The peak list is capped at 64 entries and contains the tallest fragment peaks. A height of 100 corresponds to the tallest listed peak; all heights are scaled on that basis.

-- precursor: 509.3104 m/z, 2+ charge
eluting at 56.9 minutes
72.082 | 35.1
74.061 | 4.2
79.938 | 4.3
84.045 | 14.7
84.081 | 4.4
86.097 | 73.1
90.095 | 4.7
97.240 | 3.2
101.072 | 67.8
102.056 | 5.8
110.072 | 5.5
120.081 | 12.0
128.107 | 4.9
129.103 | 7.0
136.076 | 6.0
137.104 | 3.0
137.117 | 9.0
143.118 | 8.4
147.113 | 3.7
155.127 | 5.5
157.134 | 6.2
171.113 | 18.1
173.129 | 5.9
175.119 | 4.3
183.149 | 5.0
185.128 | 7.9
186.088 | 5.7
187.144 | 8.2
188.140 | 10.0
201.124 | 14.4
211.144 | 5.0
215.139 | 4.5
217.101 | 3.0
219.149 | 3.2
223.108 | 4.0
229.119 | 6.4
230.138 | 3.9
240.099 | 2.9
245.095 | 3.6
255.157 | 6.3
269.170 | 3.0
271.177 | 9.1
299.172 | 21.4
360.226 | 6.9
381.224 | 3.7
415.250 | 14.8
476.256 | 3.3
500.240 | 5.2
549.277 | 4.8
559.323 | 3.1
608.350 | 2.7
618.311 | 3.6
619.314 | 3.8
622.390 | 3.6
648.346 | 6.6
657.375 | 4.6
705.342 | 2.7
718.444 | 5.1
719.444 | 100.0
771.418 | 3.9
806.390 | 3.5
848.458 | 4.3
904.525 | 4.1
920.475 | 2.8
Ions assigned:
185.128	y1 +R[+10.0083]
255.157	y4++ +PQV
622.390	y5 +L
719.444	y6 +P
360.226	y6++
904.525	y8 +GQ
171.113	b2 +LG
299.172	b3 +Q
143.118	a2
271.177	a3
183.149	internal PL-CO
186.088	internal GQ
211.144	internal PL
72.082	immonium V
84.045	immonium Q-NH3
86.097	immonium L/I
101.072	immonium Q
Top hit: LGQPLPQVR[+10.0083]
Confidence: 0.98
PTMs: a heavy SILAC label on R9
Monoisotopic mass: 1016.6006 Da
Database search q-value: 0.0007
Order not fixed by the main ion series: P6-V8

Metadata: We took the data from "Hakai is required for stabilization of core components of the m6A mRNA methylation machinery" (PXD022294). Biological source: Drosophila melanogaster. The sample: strain: S2R+; material: cells; silac mix: Hakai knockdown (heavy) vs lacZ control knockdown (light), forward. For digestion, trypsin was used. MS instrument: Q Exactive Plus | fragmentation: HCD.